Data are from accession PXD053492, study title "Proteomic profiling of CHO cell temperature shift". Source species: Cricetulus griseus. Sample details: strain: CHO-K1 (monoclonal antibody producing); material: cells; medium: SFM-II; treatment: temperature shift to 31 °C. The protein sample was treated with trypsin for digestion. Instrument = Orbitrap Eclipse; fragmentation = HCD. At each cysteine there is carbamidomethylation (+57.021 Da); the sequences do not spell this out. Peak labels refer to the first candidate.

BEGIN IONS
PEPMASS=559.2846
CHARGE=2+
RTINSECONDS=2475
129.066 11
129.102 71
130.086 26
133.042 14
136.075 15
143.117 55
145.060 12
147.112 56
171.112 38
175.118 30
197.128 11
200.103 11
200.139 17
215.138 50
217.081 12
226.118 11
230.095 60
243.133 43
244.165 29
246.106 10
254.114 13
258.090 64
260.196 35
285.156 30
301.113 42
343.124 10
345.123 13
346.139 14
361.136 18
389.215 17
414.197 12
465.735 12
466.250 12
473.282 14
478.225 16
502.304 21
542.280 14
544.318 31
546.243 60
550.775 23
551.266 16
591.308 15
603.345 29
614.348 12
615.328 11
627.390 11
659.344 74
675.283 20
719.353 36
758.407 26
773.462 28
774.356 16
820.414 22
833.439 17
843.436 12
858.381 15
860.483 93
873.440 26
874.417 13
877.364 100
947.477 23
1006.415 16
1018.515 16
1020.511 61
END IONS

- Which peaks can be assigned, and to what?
  y1 147.11 | y2 260.20 | y5 502.30 | y6 603.35 | y8 773.46 | y9 860.48 | y10 1020.51 | b2 258.09 | b3 345.12 | b9 858.38 | y1-H2O 129.10 | y1-NH3 130.09 | a2 230.10 | precursor-NH3++ 550.78 | Imm-C(cam) 133.04

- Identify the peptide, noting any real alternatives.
  PCSGLTGANLK [90%] / PCSGLTGANIK [5%]

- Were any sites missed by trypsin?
  None present.